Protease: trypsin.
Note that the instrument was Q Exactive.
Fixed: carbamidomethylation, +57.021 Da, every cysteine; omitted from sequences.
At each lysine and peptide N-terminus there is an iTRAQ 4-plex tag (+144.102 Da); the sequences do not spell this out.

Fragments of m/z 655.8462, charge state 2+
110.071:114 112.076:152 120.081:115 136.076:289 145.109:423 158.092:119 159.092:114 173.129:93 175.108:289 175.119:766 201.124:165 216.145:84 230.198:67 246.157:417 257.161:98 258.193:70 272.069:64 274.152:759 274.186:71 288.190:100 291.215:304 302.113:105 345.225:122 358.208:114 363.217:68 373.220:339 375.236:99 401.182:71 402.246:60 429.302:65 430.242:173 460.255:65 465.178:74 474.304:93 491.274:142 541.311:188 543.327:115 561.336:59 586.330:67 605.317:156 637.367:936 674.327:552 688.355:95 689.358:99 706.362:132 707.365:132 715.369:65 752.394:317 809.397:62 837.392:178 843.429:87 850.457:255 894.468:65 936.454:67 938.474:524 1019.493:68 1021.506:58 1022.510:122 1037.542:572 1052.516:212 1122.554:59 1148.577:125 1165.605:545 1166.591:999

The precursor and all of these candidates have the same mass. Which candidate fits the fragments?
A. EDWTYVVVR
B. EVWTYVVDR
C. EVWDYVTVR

Answer: C
Matched b and y ions by option: 4 for A, 6 for B and 13 for C.

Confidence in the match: secure
Matched peaks: y5 at 637.37, y1 at 175.12, b1 at 274.15, y8 at 1037.54, b4 at 674.33, y7 at 938.47, tag ion at 145.11, a1 at 246.16, b2 at 373.22, y6 at 752.39, Y immonium at 136.08, b5 at 837.39, int(VT) at 201.12, a2 at 345.23, y1-NH3 at 158.09, y3-NH3 at 358.21, W immonium at 159.09, int(WD) at 302.11, y3 at 375.24, y2-NH3 at 257.16, int(VT-CO) at 173.13, y4 at 474.30, int(WDY) at 465.18, int(VWD) at 401.18, y2 at 274.19, b7-H2O at 1019.49, b6 at 936.45, a5 at 809.40